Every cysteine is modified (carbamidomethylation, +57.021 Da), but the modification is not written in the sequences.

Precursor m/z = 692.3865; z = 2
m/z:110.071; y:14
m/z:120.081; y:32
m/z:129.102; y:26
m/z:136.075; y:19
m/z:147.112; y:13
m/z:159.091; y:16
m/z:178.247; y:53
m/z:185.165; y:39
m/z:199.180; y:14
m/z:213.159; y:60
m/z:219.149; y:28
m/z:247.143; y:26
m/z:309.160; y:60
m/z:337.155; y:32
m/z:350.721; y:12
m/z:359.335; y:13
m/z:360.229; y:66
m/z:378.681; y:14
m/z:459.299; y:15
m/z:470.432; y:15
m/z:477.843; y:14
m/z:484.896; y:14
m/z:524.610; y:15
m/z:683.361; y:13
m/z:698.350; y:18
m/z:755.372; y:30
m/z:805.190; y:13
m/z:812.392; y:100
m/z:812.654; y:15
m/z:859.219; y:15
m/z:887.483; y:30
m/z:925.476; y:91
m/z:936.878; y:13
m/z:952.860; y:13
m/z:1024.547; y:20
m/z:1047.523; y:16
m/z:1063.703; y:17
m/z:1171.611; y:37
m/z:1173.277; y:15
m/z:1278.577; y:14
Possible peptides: {"LVFVIGGPYGFSK": "99%"}
Theoretical neutral mass: 1382.7598 Da
Precursor mass error: -1.0 ppm
Share of listed intensity explained: 57%
Cleavages seen: 7 of 12
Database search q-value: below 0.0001
From protein: Ribosomal RNA large subunit methyltransferase H (rlmH, A0A2M8TPY9)
Protein positions: 99-111
Organism: Prevotella intermedia
Measured neutral mass: 1382.758 Da
Annotated peaks: {"Imm-F": 120.081, "y1-H2O": 129.102, "Imm-Y": 136.075, "y1": 147.112, "a2": 185.165, "b2": 213.159, "int VF-CO": 219.149, "int VF": 247.143, "b3": 360.229, "b4": 459.299, "y6": 698.350, "y7": 755.372, "y8": 812.392, "y9": 925.476, "y10": 1024.547, "y11": 1171.611}

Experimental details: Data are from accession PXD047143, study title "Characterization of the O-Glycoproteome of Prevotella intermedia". Material from Prevotella intermedia ATCC 25611 = DSM 20706 was analysed. Conditions of this sample: strain: ATCC 25611. For digestion, trypsin was used. The mass spectrometer was Orbitrap Fusion Lumos.